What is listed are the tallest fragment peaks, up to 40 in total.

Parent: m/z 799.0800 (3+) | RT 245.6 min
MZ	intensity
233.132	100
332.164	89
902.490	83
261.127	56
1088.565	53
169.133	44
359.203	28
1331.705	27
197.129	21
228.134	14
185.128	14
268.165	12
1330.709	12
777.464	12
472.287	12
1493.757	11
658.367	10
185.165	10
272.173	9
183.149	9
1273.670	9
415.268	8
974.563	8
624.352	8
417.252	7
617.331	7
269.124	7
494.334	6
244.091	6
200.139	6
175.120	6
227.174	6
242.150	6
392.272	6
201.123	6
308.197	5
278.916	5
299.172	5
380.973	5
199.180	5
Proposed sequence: M(ox)IAILTENYGGKWPFWLSPR, probability 0.99
Chemical formula: C114H167N27O28S | Calculated monoisotopic mass: 2394.2195 Da
Fragment assignments: 175.120 y1, 185.128 internal IA, 197.129 b2-CH4SO, 199.180 internal IL-CO, 201.123 internal LS, 227.174 internal IL, 228.134 y4-NH3++, 233.132 a2, 244.091 internal EN, 261.127 b2, 268.165 b3-CH4SO, 272.173 y2, 332.164 b3, 359.203 y3, 472.287 y4, 494.334 b5-CH4SO, 658.367 y5, 902.490 y7, 1088.565 y8, 1273.670 y10, 1330.709 y11, 1493.757 b13

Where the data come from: The biological source of the sample is Homo sapiens. Protein digestion was performed with trypsin. MS/MS fragmentation: HCD.